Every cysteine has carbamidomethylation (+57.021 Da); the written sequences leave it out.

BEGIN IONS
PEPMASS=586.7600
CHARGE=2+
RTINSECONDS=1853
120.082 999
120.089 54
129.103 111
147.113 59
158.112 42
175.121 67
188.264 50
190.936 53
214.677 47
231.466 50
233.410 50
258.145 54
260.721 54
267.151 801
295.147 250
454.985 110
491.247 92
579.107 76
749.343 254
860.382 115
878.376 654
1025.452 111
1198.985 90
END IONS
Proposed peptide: FFQ[Deamidated]EENTEK, 99%
Chemical formula: C52H73N11O20; Precursor mass error: +1.8 ppm; Intensity explained: 82%; From protein: 26S proteasome non-ATPase regulatory subunit 12 (PSMD12, O00232)
Peak annotations:
147.113	y1
491.247	y4
749.343	y6
878.376	y7
1025.452	y8
295.147	b2
129.103	y1-H2O
258.145	y2-H2O
860.382	y7-H2O
267.151	a2
120.082	imm(F)

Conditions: The sample was prepared from Homo sapiens. The protease used was trypsin. The peptide ions were fragmented by HCD.